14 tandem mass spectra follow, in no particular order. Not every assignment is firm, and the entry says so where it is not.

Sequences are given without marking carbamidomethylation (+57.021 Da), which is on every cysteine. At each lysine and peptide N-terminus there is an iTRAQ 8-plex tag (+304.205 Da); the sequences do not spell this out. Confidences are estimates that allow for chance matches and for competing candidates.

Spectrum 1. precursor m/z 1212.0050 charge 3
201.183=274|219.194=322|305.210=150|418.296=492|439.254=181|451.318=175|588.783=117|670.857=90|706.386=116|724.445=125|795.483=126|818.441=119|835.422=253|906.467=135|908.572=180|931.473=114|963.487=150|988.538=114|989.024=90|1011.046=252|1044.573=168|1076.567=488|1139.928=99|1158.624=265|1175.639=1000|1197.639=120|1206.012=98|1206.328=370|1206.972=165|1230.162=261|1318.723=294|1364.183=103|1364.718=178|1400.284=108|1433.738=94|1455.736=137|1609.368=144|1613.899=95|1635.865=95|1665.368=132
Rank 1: ICQEAGLVPIVEPEILIDGTHDLATTAK with a sodium ion in place of a proton (+21.982 Da); the site is not settled - 90%
Neutral mass: 3632.993 Da
Annotation: whole tag 305.210, b1 418.296, y1 451.318, b3 706.386, y4 724.445, y5 795.483, b4 835.422, b5 906.467, y6 908.572, b6 963.487, b7 1076.567, b8-NH3 1158.624, b8 1175.639, parent-NH3^3+ 1206.328, y20^2+ 1230.162, y10 1318.723, y24^2+ 1400.284, y11 1433.738, b24^2+ 1455.736, b12 1635.865

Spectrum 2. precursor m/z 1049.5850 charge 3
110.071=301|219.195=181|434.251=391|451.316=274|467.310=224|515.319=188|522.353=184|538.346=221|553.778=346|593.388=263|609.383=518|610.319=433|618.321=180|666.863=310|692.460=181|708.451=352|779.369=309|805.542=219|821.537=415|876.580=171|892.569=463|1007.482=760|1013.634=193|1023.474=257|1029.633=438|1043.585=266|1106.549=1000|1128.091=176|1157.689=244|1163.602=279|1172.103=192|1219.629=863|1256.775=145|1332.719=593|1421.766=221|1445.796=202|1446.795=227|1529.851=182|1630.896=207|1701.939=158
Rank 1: none found
Neutral mass: 3145.733 Da

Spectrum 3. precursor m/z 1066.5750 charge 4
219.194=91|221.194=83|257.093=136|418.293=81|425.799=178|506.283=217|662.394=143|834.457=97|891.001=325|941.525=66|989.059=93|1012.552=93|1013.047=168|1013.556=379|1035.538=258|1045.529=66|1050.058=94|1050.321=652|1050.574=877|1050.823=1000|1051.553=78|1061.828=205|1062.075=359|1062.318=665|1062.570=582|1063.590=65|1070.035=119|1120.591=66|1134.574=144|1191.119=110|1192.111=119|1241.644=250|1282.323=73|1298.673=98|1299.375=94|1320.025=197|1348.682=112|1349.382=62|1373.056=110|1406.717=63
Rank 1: IKPNFDENTITIEDSGVGM(+15.99)TKDELINNLGR picked at isotope +1 - 90%
Formula: C163[13C]21H305N48[15N]3O61S | Theoretical neutral mass: 4261.2668 Da | Share of listed intensity explained: 79% | Neutral mass: 4262.271 Da (M+1 peak)
Annotation: b1 418.293, b2^2+ 425.799, b6^2+ 662.394, b9^2+ 834.457, b10^2+ 891.001, b11^2+ 941.525, b12-H2O^2+ 989.059, y16^2+ 1012.552, y16^2+ M+1 1013.047, y16^2+ M+2 1013.556, parent-CH4SO^4+ 1050.321, parent-CH4SO^4+ M+1 1050.574, parent-CH4SO^4+ M+2 1050.823, parent-H2O^4+ 1061.828, parent-NH3^4+ 1062.075, parent-NH3^4+ M+1 1062.318, b13^2+ 1062.570, y17^2+ 1070.035, y18^2+ 1134.574, y19^2+ 1191.119, b16^2+ 1192.111, b17^2+ 1241.644, y29^3+ 1282.323, y22^2+ 1348.682

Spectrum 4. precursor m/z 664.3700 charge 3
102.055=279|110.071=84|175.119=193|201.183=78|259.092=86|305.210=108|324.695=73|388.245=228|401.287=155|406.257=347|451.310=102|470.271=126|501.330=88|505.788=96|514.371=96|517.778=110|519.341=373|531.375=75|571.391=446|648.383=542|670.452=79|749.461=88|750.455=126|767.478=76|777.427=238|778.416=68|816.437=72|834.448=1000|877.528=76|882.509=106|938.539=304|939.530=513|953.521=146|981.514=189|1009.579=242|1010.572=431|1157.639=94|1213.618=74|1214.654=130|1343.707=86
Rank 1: TLEEGFAGDN(-17.03)VGILLR - 75%; else anything else - 25%
Neutral mass: 1990.088 Da
Annotation: imm(E) 102.055, y1 175.119, int(EE) 259.092, whole tag 305.210, y3 401.287, b1 406.257, y9^2+ 470.271, b2-H2O 501.330, y10^2+ 505.788, y4 514.371, b2 519.341, y5 571.391, b3 648.383, y6 670.452, y7-NH3 750.455, y7 767.478, b4 777.427, b5-H2O 816.437, b5 834.448, y8 882.509, y9 939.530, a6 953.521, b6 981.514, y10 1010.572, y11 1157.639, y12 1214.654, y13 1343.707

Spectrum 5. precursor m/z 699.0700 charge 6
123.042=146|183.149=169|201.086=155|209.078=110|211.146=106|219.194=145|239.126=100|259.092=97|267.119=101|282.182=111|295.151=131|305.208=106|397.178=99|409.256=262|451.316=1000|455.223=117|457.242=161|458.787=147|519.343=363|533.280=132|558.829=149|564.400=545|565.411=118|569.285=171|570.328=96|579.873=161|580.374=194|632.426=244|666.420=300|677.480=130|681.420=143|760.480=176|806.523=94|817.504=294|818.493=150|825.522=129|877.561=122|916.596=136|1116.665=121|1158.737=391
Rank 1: TLIQGVAEFCPEAVIAIISNPVNSTVPIAAEILK picked at isotope +3 - 70%; else TLIQGVAEFCPEAVIAIISN(+0.98)PVNSTVPIAAEILK picked at isotope +2 - 10%; else TLIQGVAEFCPEAVIAIISNPVN(+0.98)STVPIAAEILK picked at isotope +2 - 10%
The extra dalton could be deamidation or an isotope peak.
Neutral mass: 4188.376 Da (M+3 peak)
Annotation under the best match: int(AE) 201.086, int(PIA) 282.182, y1 451.316, b2 519.343, y2 564.400, y8^2+ 579.873, y8^2+ M+1 580.374, b3 632.426, y3 677.480, b4 760.480, y4 806.523, b5 817.504, y5 877.561, b8 1116.665, y8 1158.737

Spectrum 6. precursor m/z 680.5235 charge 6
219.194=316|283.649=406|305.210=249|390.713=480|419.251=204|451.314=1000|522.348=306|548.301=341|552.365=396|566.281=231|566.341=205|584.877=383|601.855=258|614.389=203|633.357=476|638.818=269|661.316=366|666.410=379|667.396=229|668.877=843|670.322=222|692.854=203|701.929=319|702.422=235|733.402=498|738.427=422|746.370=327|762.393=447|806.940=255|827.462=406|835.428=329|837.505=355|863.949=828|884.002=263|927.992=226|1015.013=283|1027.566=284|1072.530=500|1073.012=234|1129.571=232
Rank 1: NM(+15.99)ITGTSQADVAVLVIDSSQGGFEAGISKDGQTR picked at isotope +1 - 90%
Formula: C158[13C]14H286N48[15N]2O61S | Theoretical neutral mass: 4076.0946 Da | Share of listed intensity explained: 37% | Neutral mass: 4077.097 Da (M+1 peak)
Annotation: whole tag 305.210, b1 419.251, y7^2+ 548.301, b2 566.281, y9^2+ 633.357, y10^2+ 668.877, y11^2+ 733.402, y12^2+ 806.940, y13^2+ 835.428, y14^2+ 863.949, y15^2+ 927.992, y17^2+ 1015.013, y18^2+ 1072.530

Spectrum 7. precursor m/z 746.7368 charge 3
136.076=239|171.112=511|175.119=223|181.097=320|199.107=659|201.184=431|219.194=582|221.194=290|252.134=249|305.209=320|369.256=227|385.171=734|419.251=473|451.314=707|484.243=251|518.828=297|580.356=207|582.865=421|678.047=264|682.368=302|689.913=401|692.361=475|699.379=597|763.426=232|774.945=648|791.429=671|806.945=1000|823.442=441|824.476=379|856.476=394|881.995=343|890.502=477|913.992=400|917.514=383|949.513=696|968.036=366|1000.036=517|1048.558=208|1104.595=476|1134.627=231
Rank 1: GGSWVVVDPTINQ(+0.98)EK - 60%; else GGSWVVVDPTIN(+0.98)QEK - 40%
The site of the modification is ambiguous.
Neutral mass: 2237.189 Da
Annotation under the best match: whole tag 305.209, b2 419.251, y1 451.314, y2 580.356, b4 692.361, b5 791.429, y4 823.442, b6 890.502, b8 1104.595, y7 1134.627

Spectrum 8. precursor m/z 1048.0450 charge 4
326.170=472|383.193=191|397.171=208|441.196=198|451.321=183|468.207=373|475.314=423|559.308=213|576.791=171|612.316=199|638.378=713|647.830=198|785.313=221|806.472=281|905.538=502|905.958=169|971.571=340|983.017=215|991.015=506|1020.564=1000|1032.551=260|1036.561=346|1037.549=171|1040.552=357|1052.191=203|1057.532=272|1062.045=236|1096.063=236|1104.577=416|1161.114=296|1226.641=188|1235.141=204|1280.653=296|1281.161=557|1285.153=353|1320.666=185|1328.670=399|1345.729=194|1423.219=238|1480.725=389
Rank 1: GIYPAVDPLDSTSTM(+15.99)LQVGIVTEEH(+15.99)YATAENVK - 30%; else anything else - 70%
Neutral mass: 4188.151 Da
Annotation: int(DPL) 326.170, int(PAVD) 383.193, int(DPLD) 441.196, y1 451.321, b2 475.314, b3 638.378, b5 806.472, b6 905.538, y13^2+ 905.958, y15^2+ 991.015, b7 1020.564, y16^2+ 1040.552, y17-NH3^2+ 1096.063, y17^2+ 1104.577, y18^2+ 1161.114, y20^2+ 1285.153, y21^2+ 1328.670, b10 1345.729

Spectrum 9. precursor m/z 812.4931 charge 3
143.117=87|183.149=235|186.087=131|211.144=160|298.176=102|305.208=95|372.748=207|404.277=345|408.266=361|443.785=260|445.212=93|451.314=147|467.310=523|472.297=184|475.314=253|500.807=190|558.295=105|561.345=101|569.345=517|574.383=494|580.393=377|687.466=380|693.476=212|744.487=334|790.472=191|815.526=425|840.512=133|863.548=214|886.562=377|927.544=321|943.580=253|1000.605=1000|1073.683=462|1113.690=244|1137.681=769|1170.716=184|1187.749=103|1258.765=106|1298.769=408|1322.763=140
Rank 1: VAVLGAAGGIGQPLSM(+31.99)LLK - 85%; else anything else - 15%
Formula: C95[13C]14H191N27[15N]2O30S | Theoretical neutral mass: 2434.4443 Da | Share of listed intensity explained: 66% | Neutral mass: 2434.457 Da
Annotation: int(PL-CO) 183.149, int(GQ) 186.087, int(PL) 211.144, int(PLS) 298.176, b1 404.277, y1 451.314, b2 475.314, y7^2+ 569.345, b3 574.383, b4 687.466, b5 744.487, b6 815.526, y4 840.512, b7 886.562, y5 927.544, b8 943.580, b9 1000.605, b10 1113.690, y7 1137.681, b11 1170.716, b12 1298.769, y9 1322.763

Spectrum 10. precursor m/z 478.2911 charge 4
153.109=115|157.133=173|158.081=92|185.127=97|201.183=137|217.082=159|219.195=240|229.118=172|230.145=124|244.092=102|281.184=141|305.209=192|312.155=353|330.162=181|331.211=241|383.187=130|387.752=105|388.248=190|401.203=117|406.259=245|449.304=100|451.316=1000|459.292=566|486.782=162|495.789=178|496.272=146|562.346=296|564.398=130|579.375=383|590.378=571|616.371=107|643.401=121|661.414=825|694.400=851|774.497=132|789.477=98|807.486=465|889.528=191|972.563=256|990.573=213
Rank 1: TAIAIDTIIN(+0.98)QK - 98%
Formula: C71[13C]14H148N20[15N]2O26 | Theoretical neutral mass: 1909.1346 Da | Share of listed intensity explained: 72% | Neutral mass: 1909.135 Da
Annotation: int(AI-CO) 157.133, int(AI) 185.127, int(DT) 217.082, int(ID) 229.118, int(N(+0.98)Q) 244.092, whole tag 305.209, int(IDT-H2O) 312.155, int(IDT) 330.162, int(AIDT) 401.203, b1 406.259, a2 449.304, y1 451.316, y2-NH3 562.346, y2 579.375, b3 590.378, b4-H2O 643.401, b4 661.414, y3 694.400, b5 774.497, y4-H2O 789.477, y4 807.486, b6 889.528, b7-H2O 972.563, b7 990.573

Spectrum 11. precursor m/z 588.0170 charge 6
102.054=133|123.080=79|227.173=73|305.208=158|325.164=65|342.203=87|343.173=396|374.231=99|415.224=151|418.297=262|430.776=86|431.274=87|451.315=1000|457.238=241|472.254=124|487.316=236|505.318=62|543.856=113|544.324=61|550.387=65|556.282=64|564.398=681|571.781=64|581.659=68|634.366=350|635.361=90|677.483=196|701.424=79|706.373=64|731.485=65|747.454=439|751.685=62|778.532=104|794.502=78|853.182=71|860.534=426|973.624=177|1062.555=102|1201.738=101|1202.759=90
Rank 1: LSELLLLDVTPLSLGLETAGGVM(+15.99)TTLIK picked at isotope +1 - 85%; else anything else - 15%
Formula: C145[13C]14H277N35[15N]2O48S | Theoretical neutral mass: 3521.0503 Da | Share of listed intensity explained: 61% | Neutral mass: 3522.058 Da (M+1 peak)
Annotation: imm(E) 102.054, int(LL) 227.173, int(LLD) 342.203, b1 418.297, y1 451.315, b2-H2O 487.316, y2 564.398, b3 634.366, y3 677.483, b4 747.454, y4 778.532, b5 860.534, b6 973.624, b8 1201.738

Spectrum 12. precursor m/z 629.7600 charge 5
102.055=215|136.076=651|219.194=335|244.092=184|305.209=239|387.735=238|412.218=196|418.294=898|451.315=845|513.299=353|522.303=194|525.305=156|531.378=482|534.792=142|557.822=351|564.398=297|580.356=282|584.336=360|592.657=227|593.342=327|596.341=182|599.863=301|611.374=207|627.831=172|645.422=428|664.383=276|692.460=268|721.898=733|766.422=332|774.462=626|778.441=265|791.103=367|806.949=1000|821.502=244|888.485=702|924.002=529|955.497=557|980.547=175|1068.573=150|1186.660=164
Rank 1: IINEPTAAAIAYGLDQ(+0.98)KGEEK - 99%
Formula: C119[13C]21H230N33[15N]3O44 | Theoretical neutral mass: 3143.7482 Da | Share of listed intensity explained: 69% | Neutral mass: 3143.764 Da
Annotation: imm(E) 102.055, imm(Y) 136.076, int(NE) 244.092, whole tag 305.209, int(PTAAA) 412.218, b1 418.294, y1 451.315, int(PTAAAI) 525.305, b2 531.378, y2 580.356, y10^3+ 592.657, y5^2+ 599.863, b3 645.422, y6^2+ 664.383, y7^2+ 721.898, y4 766.422, b4 774.462, y8^2+ 778.441, y17^3+ 791.103, y9^2+ 806.949, y10^2+ 888.485, y11^2+ 924.002, y12^2+ 980.547

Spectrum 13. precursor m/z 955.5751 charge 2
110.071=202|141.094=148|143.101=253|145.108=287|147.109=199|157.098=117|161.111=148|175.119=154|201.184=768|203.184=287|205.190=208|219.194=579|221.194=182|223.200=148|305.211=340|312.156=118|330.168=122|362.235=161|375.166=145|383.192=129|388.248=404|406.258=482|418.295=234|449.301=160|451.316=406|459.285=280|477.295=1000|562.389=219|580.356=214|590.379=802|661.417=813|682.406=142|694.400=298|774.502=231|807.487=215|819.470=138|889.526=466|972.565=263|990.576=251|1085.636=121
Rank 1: TAIAIDTIINQ(+0.98)K - 99%
Formula: C71[13C]14H148N20[15N]2O26 | Theoretical neutral mass: 1909.1346 Da | Share of listed intensity explained: 55% | Neutral mass: 1909.136 Da
Annotation: whole tag 305.211, b1 406.258, a2 449.301, y1 451.316, b2-H2O 459.285, b2 477.295, a3 562.389, y2 580.356, b3 590.379, b4 661.417, y3 694.400, b5 774.502, y4 807.487, b6 889.526, b7-H2O 972.565, b7 990.576, b8-H2O 1085.636

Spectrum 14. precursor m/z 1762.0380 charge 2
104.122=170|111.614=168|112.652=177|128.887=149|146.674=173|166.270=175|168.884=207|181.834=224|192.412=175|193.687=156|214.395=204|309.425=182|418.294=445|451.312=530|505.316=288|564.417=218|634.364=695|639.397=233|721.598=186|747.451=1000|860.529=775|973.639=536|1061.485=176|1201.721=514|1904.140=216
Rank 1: LSELLLLDVTPLSLGLETAGGVM(+15.99)TTLIK picked at isotope +1 - 85%; else anything else - 15%
Formula: C145[13C]14H277N35[15N]2O48S | Theoretical neutral mass: 3521.0503 Da | Share of listed intensity explained: 53% | Neutral mass: 3522.061 Da (M+1 peak)
Annotation: b1 418.294, y1 451.312, b2 505.316, b3 634.364, b4 747.451, b5 860.529, b8 1201.721

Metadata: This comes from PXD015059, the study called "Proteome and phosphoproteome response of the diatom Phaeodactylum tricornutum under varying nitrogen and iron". Sample: Phaeodactylum tricornutum. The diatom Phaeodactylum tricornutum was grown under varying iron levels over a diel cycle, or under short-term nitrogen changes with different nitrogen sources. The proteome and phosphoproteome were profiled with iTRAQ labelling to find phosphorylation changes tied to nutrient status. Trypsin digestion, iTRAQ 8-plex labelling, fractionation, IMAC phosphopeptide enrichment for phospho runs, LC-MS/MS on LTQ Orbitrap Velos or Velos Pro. Enzyme used for proteolysis: trypsin. Spectrometer: LTQ Orbitrap Velos.